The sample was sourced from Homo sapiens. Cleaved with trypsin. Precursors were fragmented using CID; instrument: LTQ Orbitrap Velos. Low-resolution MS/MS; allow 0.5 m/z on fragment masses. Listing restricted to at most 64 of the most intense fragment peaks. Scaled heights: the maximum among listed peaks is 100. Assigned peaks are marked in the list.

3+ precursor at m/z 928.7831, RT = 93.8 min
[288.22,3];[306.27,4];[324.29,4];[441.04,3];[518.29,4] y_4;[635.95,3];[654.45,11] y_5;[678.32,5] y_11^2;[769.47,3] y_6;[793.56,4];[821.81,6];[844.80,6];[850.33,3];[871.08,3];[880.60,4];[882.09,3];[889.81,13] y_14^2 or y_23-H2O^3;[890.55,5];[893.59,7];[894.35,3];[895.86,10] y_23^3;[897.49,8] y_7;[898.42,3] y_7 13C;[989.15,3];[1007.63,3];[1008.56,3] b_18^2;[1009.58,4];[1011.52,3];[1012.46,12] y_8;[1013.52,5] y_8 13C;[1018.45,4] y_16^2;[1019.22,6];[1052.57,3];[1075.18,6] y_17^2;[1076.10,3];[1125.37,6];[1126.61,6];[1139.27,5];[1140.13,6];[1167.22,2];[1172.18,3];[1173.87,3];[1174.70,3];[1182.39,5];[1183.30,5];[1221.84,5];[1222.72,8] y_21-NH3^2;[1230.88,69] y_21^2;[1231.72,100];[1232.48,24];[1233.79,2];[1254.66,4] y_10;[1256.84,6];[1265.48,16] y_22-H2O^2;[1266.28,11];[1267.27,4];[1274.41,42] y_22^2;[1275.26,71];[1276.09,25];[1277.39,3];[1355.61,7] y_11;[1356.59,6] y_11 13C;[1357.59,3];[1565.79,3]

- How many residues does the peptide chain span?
  Peptide length = 24 residues.

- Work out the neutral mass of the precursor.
  The expression (m/z − 1.00728) × 3 evaluates to 2783.327 Da.

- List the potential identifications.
  VHSPSGALEEC[Carbamidomethyl]YVTEIDQDK[Label:13C(6)15N(2)]YAVR[Label:13C(6)15N(4)]
Match confidence: confident, 99%
Not ruled out: -

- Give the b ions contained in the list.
  b18.

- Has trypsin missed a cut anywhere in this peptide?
  None were missed.

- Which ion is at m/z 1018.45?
  m/z 1018.45 is identified as y_16^2, representing the last 16 residues (EECYVTEIDQDKYAVR), charge 2+.